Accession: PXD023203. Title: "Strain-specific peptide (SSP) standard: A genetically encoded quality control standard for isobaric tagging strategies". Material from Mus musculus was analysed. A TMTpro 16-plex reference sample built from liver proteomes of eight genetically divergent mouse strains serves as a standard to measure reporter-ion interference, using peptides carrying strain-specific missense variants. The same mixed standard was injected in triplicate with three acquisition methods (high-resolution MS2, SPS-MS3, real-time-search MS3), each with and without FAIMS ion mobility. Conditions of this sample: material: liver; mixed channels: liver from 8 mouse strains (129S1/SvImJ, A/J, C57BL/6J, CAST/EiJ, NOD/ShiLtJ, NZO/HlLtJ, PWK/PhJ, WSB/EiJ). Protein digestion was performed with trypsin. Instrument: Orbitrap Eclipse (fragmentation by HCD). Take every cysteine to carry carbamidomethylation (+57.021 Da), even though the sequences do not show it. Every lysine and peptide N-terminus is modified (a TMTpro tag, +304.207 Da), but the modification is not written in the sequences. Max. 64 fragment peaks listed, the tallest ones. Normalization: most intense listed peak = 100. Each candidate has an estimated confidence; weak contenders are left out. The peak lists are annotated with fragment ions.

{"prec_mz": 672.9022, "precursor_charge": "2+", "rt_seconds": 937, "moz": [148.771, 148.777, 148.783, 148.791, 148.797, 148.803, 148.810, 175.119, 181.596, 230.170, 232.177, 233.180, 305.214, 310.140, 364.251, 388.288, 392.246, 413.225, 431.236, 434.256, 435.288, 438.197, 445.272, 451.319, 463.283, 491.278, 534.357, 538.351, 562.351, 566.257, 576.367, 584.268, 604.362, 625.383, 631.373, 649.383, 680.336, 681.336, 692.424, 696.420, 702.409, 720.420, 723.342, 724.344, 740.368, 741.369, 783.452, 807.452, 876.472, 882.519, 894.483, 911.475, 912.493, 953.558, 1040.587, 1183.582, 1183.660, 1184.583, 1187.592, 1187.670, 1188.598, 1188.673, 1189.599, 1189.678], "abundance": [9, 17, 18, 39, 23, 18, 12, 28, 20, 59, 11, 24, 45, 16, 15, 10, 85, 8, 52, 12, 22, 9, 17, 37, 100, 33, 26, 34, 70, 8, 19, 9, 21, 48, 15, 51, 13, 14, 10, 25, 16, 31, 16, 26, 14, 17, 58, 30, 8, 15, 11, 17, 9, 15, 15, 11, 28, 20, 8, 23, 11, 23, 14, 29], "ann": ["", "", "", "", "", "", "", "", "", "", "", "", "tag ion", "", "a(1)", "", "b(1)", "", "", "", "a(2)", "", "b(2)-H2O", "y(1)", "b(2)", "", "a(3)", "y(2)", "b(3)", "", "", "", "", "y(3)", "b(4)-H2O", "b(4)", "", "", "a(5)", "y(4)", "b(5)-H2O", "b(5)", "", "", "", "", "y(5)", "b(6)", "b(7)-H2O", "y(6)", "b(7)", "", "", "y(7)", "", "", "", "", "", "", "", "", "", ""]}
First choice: SAVSASSK
Confidence: 99%
Also possible: n/a
Mods: only the fixed ones | Molecular formula: C45[13C]14H103N11[15N]4O19 | Theoretical neutral mass: 1343.7906 Da | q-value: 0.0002 | Protein match: Cytochrome b-c1 complex subunit 7 (Uqcrb, Q9D855) | Residues: 5-12 | Order not fixed by the main ion series: none